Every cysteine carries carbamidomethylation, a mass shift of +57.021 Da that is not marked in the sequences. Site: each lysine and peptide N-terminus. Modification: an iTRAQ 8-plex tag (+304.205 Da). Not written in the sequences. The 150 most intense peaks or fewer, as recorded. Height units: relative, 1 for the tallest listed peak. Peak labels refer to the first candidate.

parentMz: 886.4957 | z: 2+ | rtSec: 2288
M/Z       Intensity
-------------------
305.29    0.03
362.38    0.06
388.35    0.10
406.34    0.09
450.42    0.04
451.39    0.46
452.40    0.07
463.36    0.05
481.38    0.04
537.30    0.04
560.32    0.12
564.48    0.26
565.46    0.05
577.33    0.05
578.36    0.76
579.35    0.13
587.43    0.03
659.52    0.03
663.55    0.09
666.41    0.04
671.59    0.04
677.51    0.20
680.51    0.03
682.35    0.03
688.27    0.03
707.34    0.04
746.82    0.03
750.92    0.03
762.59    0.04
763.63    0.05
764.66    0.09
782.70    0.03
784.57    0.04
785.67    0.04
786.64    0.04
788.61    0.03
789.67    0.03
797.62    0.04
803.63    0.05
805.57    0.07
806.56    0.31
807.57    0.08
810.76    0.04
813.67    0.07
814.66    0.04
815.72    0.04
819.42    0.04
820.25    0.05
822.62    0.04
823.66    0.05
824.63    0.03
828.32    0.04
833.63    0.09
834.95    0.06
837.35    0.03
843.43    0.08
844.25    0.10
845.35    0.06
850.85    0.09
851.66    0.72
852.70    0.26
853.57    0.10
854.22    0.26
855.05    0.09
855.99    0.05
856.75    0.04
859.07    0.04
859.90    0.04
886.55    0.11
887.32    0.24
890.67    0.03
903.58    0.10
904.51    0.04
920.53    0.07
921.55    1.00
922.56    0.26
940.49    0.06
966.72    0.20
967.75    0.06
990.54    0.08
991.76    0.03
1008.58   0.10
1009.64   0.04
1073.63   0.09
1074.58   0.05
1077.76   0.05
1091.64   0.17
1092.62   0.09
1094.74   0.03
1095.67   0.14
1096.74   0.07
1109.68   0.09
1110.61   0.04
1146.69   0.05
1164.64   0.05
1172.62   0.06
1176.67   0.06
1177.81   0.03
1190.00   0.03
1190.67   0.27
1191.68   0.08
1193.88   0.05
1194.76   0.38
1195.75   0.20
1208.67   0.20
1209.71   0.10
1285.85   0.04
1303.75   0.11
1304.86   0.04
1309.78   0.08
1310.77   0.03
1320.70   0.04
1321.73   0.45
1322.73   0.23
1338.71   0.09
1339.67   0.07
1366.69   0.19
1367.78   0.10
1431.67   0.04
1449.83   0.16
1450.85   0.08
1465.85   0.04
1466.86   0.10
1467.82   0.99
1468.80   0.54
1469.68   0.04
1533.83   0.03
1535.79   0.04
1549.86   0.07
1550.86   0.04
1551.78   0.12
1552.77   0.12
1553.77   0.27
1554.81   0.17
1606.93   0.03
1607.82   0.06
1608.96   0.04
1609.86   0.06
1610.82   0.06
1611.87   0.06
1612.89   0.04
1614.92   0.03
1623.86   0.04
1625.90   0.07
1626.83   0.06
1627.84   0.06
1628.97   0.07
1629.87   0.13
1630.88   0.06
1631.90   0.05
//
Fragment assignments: 406.34 [b1] | 451.39 [y1] | 452.40 [y1 iso1] | 463.36 [b2] | 560.32 [b3-H2O] | 564.48 [y2] | 565.46 [y2 iso1] | 578.36 [b3] | 579.35 [b3 iso1] | 659.52 [b4-H2O] | 663.55 [y3] | 677.51 [b4] | 764.66 [y4] | 806.56 [b5] | 807.57 [b5 iso1] | 833.63 [y5-H2O] | 851.66 [y5] | 852.70 [y5 iso1] | 903.58 [b6-H2O] | 904.51 [b6-H2O iso1] | 921.55 [b6] | 922.56 [b6 iso1] | 966.72 [y6] | 967.75 [y6 iso1] | 990.54 [b7-H2O] | 1008.58 [b7] | 1009.64 [b7 iso1] | 1077.76 [y7-H2O] | 1091.64 [b8-H2O] | 1092.62 [b8-H2O iso1] | 1095.67 [y7] | 1096.74 [y7 iso1] | 1109.68 [b8] | 1110.61 [b8 iso1] | 1190.67 [b9-H2O] | 1191.68 [b9-H2O iso1] | 1194.76 [y8] | 1195.75 [y8 iso1] | 1208.67 [b9] | 1209.71 [b9 iso1] | 1303.75 [b10-H2O] | 1304.86 [b10-H2O iso1] | 1309.78 [y9] | 1310.77 [y9 iso1] | 1321.73 [b10] | 1322.73 [b10 iso1] | 1366.69 [y10] | 1367.78 [y10 iso1]
Ranking: {"TGDVEDSTVLK": "99%"}
Elemental formula: C62[13C]14H130N18[15N]2O27
Mass error: -3.2 ppm
Matched intensity: 53%
Bonds covered: 10 of 10
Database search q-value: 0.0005
From protein: FAS-associated factor 1 (Faf1, Q924K2)
Protein positions: 146-156
Residues the ladder does not order: none

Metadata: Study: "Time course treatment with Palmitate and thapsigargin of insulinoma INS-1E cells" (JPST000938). Species of origin: Rattus rattus. Recorded for this sample: material: INS-1E insulinoma cells; strain: INS-1E. The proteins underwent trypsin digestion. For these measurements the instrument was LTQ Orbitrap Velos and fragmentation was done by CID. Fragment masses are of low resolution, good to about 0.5 m/z.